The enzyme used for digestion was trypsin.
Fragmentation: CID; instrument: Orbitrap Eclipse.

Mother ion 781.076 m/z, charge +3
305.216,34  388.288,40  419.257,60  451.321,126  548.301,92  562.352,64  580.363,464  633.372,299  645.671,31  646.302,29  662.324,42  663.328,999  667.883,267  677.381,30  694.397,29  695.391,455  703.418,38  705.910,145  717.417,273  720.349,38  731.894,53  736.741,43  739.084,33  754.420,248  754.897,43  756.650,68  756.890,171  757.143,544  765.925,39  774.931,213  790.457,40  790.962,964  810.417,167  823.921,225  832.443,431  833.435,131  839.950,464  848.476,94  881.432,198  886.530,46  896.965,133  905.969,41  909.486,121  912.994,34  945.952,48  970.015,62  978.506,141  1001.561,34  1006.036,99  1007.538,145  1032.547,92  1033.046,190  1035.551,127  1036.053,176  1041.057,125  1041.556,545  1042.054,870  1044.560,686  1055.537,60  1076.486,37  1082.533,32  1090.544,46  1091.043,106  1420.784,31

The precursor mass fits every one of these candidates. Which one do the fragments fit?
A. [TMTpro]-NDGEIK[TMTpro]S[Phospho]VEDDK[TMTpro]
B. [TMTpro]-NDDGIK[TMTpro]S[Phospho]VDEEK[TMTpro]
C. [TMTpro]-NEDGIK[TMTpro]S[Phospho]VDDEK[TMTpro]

The answer is C.

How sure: secure
Assigned peaks: 451.321 y1 +K[TMTpro]; 580.363 y2 +E; 695.391 y3 +D; 810.417 y4 +D; 909.486 y5 +V; 1076.486 y6 +S[Phospho]; 754.897 y7 2+ +K[TMTpro]; 839.950 y9 2+ +GI; 419.257 b1 +[TMTpro]-N; 548.301 b2 +E; 663.328 b3 +D; 720.349 b4 +G; 833.435 b5 +I; 633.372 b6 2+ +K[TMTpro]; 823.921 b9 2+ +S[Phospho]VD; 881.432 b10 2+ +D; 945.952 b11 2+ +E; 562.352 y2-H2O; 677.381 y3-H2O; 978.506 y6-H3PO4; 705.910 y7-H3PO4 2+; 790.962 y9-H3PO4 2+; 848.476 y10-H3PO4 2+; 912.994 y11-H3PO4 2+; 646.302 b3-NH3; 667.883 b7-H3PO4 2+; 717.417 b8-H3PO4 2+; 774.931 b9-H3PO4 2+; 832.443 b10-H3PO4 2+; 896.965 b11-H3PO4 2+; 305.216 intact tag